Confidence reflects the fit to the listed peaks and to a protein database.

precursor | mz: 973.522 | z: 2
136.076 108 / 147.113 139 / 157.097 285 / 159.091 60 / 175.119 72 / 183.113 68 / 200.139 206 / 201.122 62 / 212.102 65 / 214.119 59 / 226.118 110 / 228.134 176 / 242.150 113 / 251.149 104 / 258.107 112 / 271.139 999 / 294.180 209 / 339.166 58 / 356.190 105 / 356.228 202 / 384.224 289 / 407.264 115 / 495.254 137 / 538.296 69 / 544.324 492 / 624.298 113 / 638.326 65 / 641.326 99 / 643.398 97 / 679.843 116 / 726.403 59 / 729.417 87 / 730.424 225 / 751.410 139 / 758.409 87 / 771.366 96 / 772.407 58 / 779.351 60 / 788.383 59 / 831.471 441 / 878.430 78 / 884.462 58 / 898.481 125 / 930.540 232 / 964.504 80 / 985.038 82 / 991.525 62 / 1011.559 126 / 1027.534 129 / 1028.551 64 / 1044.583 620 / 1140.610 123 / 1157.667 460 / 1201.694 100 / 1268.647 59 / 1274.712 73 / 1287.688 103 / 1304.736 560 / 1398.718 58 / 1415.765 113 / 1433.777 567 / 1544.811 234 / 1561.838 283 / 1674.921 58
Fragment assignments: 147.113 -> y1 | 294.180 -> y2 | 407.264 -> y3 | 544.324 -> y4 | 643.398 -> y5 | 730.424 -> y6 | 831.471 -> y7 | 930.540 -> y8 | 1044.583 -> y9 | 1157.667 -> y10 | 1304.736 -> y11 | 1433.777 -> y12 | 1561.838 -> y13 | 1674.921 -> y14 | 157.097 -> b2 | 271.139 -> b3 | 384.224 -> b4 | 641.326 -> b6 | 1415.765 -> y12-H2O | 1544.811 -> y13-NH3 | 495.254 -> b5-NH3 | 624.298 -> b6-NH3 | 771.366 -> b7-NH3 | 356.228 -> a4 | 183.113 -> internal VT-H2O | 200.139 -> internal NL-CO | 201.122 -> internal VT | 214.119 -> internal VN | 228.134 -> internal NL | 242.150 -> internal LQ | 251.149 -> internal HL | 258.107 -> internal QE | 356.190 -> internal NLQ
Possible sequences:
1. GVNLQEFLNVTSVHLFK picked at isotope +1 - probable, 90%
Modifications: none | Chemical formula: C90H141N23O25 | Monoisotopic mass: 1944.0469 Da | Species: Homo sapiens | Precursor neutral mass: 1945.029 Da (M+1 peak) | Stretches of unproven order: G1-V2

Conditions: Taxon: Homo sapiens. Experimental condition: material: lung tissue; clinical group: adjacent non-malignant lung tissue; method: nanoLC-MS/MS, Q Exactive Plus, data-dependent, label-free. The proteins had been digested by trypsin. The technique used to fragment the peptides was HCD.